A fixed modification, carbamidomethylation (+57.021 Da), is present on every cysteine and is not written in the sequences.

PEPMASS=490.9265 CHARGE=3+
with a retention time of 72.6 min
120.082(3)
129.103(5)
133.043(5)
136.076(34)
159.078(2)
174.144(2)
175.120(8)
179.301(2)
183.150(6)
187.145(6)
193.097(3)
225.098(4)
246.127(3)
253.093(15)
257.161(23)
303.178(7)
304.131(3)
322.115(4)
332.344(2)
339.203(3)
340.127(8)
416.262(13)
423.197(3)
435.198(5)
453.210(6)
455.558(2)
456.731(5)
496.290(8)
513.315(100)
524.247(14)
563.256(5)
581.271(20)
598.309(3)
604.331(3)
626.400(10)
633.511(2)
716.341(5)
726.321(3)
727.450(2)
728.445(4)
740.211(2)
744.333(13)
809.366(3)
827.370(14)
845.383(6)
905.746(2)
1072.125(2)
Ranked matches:
1. DHSLAGYTLPLQR (confidence 0.99)
Modifications: none
Precursor error: -3.4 ppm
Share of listed intensity explained: 83%
Cleavages seen: 11 of 12
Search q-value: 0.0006
From protein: Ataxin-2-like protein (LOC113495904, A0A7E5VQT9)
Observed mass: 1469.758 Da
Peptide ends: one end was not made by the enzyme
Residues the ladder does not order: D1-H2
Peak annotations:
513.315,y4
136.076,Imm-Y
257.161,y4 2+
581.271,b6
253.093,b2
524.247,b5
827.370,b8-H2O
744.333,b7
416.262,y3
626.400,y5
340.127,b3
496.290,y4-NH3
175.120,y1
303.178,y2
453.210,b4
845.383,b8
563.256,b6-H2O
435.198,b4-H2O
716.341,a7
322.115,b3-H2O
225.098,a2
726.321,b7-H2O
423.197,b8 2+
339.203,int PLQ
727.450,y6

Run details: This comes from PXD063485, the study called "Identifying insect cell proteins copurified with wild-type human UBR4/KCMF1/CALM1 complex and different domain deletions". Organism(s): Trichoplusia ni. Experimental condition: strain: High Five cells; material: purified recombinant human UBR4/KCMF1/CALM1 complex with copurified insect proteins; extract: HisTrap affinity and size-exclusion purification. The proteins had been digested by Asp-N. MS2 spectra: HCD, acquired on Orbitrap Exploris 480.